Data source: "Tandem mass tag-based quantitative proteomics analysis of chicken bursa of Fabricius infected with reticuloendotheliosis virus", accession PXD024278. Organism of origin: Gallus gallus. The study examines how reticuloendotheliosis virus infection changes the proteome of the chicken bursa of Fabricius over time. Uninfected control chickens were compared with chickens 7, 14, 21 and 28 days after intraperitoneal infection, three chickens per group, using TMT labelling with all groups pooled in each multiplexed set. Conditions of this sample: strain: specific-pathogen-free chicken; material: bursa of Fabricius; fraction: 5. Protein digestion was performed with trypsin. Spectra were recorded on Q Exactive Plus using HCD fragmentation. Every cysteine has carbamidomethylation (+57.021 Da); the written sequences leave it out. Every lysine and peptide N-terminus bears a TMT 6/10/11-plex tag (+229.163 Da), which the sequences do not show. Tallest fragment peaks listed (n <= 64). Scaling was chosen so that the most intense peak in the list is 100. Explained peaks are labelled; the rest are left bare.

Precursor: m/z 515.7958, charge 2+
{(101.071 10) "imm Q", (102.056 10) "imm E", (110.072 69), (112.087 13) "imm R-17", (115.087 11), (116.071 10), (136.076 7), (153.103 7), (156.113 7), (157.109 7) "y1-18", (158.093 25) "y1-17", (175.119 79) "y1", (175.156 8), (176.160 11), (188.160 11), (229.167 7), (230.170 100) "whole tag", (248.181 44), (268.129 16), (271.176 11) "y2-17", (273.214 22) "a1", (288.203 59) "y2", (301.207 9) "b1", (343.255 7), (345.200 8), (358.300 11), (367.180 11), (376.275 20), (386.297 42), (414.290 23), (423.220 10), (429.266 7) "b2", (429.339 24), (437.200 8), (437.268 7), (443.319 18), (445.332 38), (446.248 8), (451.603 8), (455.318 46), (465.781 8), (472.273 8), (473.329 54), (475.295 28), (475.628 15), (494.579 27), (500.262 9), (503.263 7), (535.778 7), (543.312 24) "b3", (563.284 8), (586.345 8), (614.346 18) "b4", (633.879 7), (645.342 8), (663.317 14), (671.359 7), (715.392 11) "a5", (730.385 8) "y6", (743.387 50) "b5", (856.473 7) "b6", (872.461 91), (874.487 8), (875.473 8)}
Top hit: AQNAELR [very high]
Modified residues: only the fixed ones; Molecular formula: C40[13C]4H76N13[15N]O14; Monoisotopic mass: 1029.5770 Da; Matched intensity: 36%; Cleavages seen: 6 of 6; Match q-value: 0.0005; Species: Gallus gallus; Neutral mass: 1029.577 Da; Order taken from the database: none